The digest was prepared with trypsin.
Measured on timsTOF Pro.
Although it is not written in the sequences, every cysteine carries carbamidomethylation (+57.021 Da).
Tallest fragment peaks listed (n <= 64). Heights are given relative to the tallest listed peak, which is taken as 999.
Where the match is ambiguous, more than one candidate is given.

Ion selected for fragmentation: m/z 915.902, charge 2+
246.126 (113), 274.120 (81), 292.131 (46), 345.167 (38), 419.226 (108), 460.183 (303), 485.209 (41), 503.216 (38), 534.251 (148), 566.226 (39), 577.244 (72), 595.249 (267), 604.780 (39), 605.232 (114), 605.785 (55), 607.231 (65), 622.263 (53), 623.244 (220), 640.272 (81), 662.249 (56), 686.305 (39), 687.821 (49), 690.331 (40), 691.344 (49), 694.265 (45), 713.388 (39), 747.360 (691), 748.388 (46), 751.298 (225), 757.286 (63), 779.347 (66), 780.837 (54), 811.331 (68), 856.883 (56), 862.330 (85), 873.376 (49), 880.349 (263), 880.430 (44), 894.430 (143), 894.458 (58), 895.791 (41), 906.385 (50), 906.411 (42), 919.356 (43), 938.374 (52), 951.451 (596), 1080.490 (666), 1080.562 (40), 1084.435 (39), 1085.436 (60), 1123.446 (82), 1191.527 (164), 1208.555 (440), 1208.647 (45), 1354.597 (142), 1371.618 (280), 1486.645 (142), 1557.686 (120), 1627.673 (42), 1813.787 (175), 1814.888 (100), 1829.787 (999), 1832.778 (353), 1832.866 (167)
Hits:
  SWADYQEGFGGVDSQGK	very high
Modifications: none | Cleavages seen: 12 of 16 | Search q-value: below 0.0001 | Measured neutral mass: 1829.789 Da | Order not shown by the fragments: S1-W2, G11-V12, S14-Q15, G16-K17
Fragment ions:
246.126 113 a2
274.120 81 b2
292.131 46 int(YQ)
345.167 38 ?
419.226 108 y4
460.183 303 b4
485.209 41 ?
503.216 38 ?
534.251 148 y5
566.226 39 ?
577.244 72 ?
595.249 267 a5
604.780 39 y12^2
605.232 114 b5-H2O
605.785 55 ?
607.231 65 ?
622.263 53 ?
623.244 220 b5
640.272 81 ?
662.249 56 ?
686.305 39 y13^2
687.821 49 ?
690.331 40 y7
691.344 49 ?
694.265 45 ?
713.388 39 ?
747.360 691 y8
748.388 46 ?
751.298 225 b6
757.286 63 ?
779.347 66 y15^2
780.837 54 ?
811.331 68 ?
856.883 56 ?
862.330 85 b7-H2O
873.376 49 ?
880.349 263 b7
880.430 44 ?
894.430 143 y9
894.458 58 ?
895.791 41 ?
906.385 50 ?
906.411 42 ?
919.356 43 b8-H2O
938.374 52 ?
951.451 596 y10
1080.490 666 y11
1080.562 40 ?
1084.435 39 b9
1085.436 60 ?
1123.446 82 b10-H2O
1191.527 164 y12-NH3
1208.555 440 y12
1208.647 45 ?
1354.597 142 y13-NH3
1371.618 280 y13
1486.645 142 y14
1557.686 120 y15
1627.673 42 b15
1813.787 175 ?
1814.888 100 ?
1829.787 999 ?
1832.778 353 ?
1832.866 167 ?